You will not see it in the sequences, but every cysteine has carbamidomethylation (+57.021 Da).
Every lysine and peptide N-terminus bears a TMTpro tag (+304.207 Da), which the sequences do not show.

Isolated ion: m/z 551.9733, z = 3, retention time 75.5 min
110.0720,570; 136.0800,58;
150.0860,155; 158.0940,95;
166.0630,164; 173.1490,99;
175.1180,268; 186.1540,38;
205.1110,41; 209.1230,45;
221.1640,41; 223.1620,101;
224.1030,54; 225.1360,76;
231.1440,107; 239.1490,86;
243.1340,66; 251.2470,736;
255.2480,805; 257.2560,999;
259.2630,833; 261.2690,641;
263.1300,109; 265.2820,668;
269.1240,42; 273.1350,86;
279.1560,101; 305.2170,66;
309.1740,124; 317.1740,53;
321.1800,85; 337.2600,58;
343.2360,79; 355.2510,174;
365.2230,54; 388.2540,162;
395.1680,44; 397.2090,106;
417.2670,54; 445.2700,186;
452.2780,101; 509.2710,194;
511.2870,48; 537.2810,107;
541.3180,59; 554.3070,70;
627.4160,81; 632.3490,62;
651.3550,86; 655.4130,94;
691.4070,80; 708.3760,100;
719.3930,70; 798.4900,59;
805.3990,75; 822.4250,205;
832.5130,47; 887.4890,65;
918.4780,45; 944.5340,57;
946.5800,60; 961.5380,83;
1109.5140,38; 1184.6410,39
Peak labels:
y1 175.1180
y3++ 209.1230
y4 554.3070
y5 651.3550
y6 708.3760
y7 822.4250
b2 509.2710
y1-NH3 158.0940
y4-NH3 537.2810
y5-H2O++ 317.1740
y7-NH3 805.3990
y8-NH3 918.4780
y11-H2O 1184.6410
b2-CH4SO 445.2700
Imm-H 110.0720
Peptide: M(+15.99)GPLINGPHLER
Certainty: near certain
Calculated monoisotopic mass: 1652.8993 Da | Error: -0.7 ppm | Intensity explained: 21% | Backbone bonds with an ion: 7 of 11

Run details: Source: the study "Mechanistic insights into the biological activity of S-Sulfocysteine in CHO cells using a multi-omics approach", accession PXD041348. Organism(s): Cricetulus griseus. Sample conditions: run type: fraction series; strain: CHO-K1 GS; material: cells; extract: tryptic peptides, high pH reversed-phase fraction; fraction: fraction 3. The peptides result from digestion with trypsin. Acquired on timsTOF Pro.